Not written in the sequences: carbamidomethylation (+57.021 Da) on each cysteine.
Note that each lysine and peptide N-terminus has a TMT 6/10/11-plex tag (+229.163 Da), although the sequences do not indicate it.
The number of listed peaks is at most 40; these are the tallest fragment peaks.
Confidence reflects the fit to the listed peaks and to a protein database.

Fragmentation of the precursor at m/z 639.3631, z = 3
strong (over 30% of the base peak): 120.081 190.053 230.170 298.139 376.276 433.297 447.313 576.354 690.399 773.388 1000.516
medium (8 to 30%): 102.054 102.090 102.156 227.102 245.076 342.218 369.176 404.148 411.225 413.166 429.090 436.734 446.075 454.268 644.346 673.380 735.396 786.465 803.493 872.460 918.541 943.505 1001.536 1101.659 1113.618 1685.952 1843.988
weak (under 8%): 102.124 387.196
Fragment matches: 376.28 y1 +K | 447.31 y2 +A | 576.35 y3 +E | 690.40 y4 +N | 803.49 y5 +I | 644.35 b4 | 773.39 b5 +E | 872.46 b6 +V | 943.51 b7 +A | 1000.52 b8 +G | 673.38 y4-17 | 786.47 y5-17 | 245.08 DE internal | 102.05 immonium E | 230.17 intact tag
Assignment: EGLDEVAGIINEAK
Reliability: firm
PTMs: only the fixed ones | Elemental formula: C78[13C]8H144N18[15N]2O28 | Calculated mass: 1915.0668 Da | Precursor error: +0.3 ppm | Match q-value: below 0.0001 | Protein: Cytoskeleton-associated protein 5 (Ckap5, A0A8I6ALB1) | Location: 879-892 | Protein's organism: Rattus norvegicus | Observed mass: 1915.067 Da | Residues the ladder does not order: E1-D4

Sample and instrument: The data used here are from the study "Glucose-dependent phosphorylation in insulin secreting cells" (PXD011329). organism=Rattus norvegicus. The protease used was trypsin. Acquired on LTQ Orbitrap Elite.